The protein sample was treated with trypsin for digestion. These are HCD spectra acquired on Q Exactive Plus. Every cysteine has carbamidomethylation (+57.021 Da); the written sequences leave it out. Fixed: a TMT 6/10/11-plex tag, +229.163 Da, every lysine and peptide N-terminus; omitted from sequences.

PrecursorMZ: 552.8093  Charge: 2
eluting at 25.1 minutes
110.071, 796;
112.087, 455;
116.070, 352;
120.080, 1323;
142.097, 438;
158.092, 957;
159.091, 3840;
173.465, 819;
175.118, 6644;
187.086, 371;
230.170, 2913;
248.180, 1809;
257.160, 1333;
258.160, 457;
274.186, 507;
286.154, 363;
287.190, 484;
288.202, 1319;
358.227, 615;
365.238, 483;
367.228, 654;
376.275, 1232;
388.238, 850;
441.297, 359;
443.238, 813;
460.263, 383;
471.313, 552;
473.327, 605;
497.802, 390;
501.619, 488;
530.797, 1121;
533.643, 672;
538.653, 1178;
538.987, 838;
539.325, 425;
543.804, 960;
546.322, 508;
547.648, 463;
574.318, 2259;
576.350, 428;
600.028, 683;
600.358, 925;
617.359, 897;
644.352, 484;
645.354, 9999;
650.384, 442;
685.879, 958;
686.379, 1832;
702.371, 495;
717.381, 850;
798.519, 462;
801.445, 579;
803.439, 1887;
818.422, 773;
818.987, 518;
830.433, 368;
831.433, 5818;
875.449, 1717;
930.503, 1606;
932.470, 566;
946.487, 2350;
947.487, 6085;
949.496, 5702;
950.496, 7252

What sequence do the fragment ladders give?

The precursor, m/z 552.8093 with charge state 2+, has neutral mass 1103.604 Da.

y series (read from the C-terminus; start 19.018, water plus a proton):
y1 175.118: +156.100 = R
y2 274.186: +99.068 = V
y3 460.263: +186.077 = W
y5 717.381: +257.118 = perhaps A + W, or E + Q (order unknown)
y6 818.422: +101.041 = T
End of the y ladder to MH+: 286.19 = G with the terminal +229.16

b ladder, starting at 1.007 for a proton, read from the N-terminus:
b1 287.190: +286.183 = G with the terminal +229.16
b2 388.238: +101.048 = T
b3 574.318: +186.080 = W
b4 645.354: +71.036 = A
b5 831.433: +186.079 = W
b6 930.503: +99.070 = V
From the final b ion to the whole peptide (MH+ minus water): 156.10 = R

Matched to GTWAWVR, 1103.608 Da calc.

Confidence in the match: very strong, 99%
Peak identities:
175.118 → y1
274.186 → y2
460.263 → y3
717.381 → y5
818.422 → y6
287.190 → b1
388.238 → b2
574.318 → b3
645.354 → b4
831.433 → b5
930.503 → b6
158.092 → y1-NH3
257.160 → y2-NH3
443.238 → y3-NH3
546.322 → a3
617.359 → a4
803.439 → a5
543.804 → p-H2O 2+
258.160 → internal WV-CO
286.154 → internal WV
112.087 → R-NH3 immonium
159.091 → W immonium
230.170 → cleaved tag